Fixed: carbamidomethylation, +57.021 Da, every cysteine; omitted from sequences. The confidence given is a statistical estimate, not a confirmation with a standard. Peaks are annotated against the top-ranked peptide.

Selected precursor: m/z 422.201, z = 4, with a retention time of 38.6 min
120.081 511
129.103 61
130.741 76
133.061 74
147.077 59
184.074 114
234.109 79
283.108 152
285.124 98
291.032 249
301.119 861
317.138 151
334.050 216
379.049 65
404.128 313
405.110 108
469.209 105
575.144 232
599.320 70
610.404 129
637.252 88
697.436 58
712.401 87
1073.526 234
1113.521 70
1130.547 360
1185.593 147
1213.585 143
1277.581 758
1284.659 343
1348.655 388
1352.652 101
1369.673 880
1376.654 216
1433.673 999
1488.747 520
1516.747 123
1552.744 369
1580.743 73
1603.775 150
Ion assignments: {"b9": 1073.526, "b10 +G": 1130.547, "b11 +M[Oxidation]": 1277.581, "b12 +V": 1376.654, "b13 +G": 1433.673, "b14 +F": 1580.743, "b10-NH3": 1113.521, "b11-CH4SO": 1213.585, "b13-CH4SO": 1369.673, "b14-CH4SO": 1516.747, "a12": 1348.655, "a14": 1552.744, "Imm-F": 120.081}
Call: RGRPGDRYDGM[Oxidation]VGFS (90%)
From protein: Heterogeneous nuclear ribonucleoprotein K (HNRNPK, P61978); Location: 326-340; Taxon: Homo sapiens; Measured neutral mass: 1684.775 Da; Residues the ladder does not order: R1-D9

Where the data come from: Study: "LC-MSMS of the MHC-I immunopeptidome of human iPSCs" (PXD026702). The sample material stems from Homo sapiens. The sample: strain: Fibro-iPSC; material: cells; treatment: untreated; extract: MHC class I immunoprecipitation (W6/32). Enzyme: none (no digestion step). Instrument = Q Exactive HF.